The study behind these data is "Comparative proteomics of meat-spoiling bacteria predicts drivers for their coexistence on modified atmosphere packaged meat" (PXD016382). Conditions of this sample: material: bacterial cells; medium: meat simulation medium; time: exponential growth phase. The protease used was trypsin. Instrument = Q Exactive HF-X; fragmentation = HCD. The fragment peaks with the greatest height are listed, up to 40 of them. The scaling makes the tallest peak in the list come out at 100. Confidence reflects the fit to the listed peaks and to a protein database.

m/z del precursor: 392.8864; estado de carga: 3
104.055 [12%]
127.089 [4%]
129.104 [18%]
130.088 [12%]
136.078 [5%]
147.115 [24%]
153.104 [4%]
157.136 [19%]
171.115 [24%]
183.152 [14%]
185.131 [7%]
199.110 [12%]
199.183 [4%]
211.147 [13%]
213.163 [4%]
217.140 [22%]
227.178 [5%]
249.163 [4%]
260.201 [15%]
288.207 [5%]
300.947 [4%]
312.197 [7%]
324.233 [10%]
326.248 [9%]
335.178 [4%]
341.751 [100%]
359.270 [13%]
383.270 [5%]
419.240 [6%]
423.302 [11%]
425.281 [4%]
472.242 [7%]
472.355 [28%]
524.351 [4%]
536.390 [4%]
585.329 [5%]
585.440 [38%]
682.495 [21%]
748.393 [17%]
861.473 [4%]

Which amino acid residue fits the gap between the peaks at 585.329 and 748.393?
The distance between the peaks is 163.064, which fits the residue mass of tyrosine (Y), 163.063.

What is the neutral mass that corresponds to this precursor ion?
Multiplying (m/z − 1.00728) by 3 gives a neutral mass of 1175.637 Da.

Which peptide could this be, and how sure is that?
MLAIYLHGMK
Probability correct: 0.99

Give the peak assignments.
147.115 is y1; 335.178 is y3; 472.242 is y4; 585.329 is y5; 748.393 is y6; 861.473 is y7; 129.104 is y1-H2O; 130.088 is y1-NH3; 217.140 is a2; 104.055 is imm. M; 136.078 is imm. Y
Likely interfering peptide: TPLIVLK (2+), giving 199.110 is b2; 260.201 is y2; 312.197 is b3; 359.270 is y3; 425.281 is b4; 472.355 is y4; 524.351 is b5; 585.440 is y5; 682.495 is y6